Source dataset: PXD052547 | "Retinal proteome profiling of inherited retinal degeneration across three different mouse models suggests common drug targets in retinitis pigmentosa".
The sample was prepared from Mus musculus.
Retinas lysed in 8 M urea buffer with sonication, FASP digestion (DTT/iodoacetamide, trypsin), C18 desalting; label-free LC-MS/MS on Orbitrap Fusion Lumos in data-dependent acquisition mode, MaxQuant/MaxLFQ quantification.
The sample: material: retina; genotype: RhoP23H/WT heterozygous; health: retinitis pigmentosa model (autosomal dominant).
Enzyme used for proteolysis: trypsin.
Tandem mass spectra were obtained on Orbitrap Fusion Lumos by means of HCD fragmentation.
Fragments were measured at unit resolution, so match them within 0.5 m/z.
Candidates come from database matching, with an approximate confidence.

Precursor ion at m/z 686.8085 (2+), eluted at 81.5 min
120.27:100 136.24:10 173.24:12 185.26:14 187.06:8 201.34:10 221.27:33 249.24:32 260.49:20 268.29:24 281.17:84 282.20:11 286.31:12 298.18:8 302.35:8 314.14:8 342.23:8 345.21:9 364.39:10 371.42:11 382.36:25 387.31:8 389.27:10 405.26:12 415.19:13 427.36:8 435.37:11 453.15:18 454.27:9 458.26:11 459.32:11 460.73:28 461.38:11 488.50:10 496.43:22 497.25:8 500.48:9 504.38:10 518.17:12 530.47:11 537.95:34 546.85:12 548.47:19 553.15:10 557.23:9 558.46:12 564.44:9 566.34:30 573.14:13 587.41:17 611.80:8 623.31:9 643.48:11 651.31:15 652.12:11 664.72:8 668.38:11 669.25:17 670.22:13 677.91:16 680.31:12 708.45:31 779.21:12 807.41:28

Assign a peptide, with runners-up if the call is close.
VC(cam)EDFGVIATFD
ID confidence: 0.99

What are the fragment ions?
120.27: Imm-F; 281.17: y2+; 382.36: y3+; 389.27: b3+; 453.15: y4+; 504.38: b4+; 566.34: y5+; 623.31: a5+; 651.31: b5+; 677.91: prec-H2O++; 708.45: b6+; 807.41: b7+

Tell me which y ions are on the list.
y2, y3, y4 and y5.

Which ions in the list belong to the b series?
b3, b4, b5, b6 and b7.

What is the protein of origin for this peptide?
Glutamine synthetase (Glul, P15105), residues 228 to 239 (other genes whose proteins hold it: 1).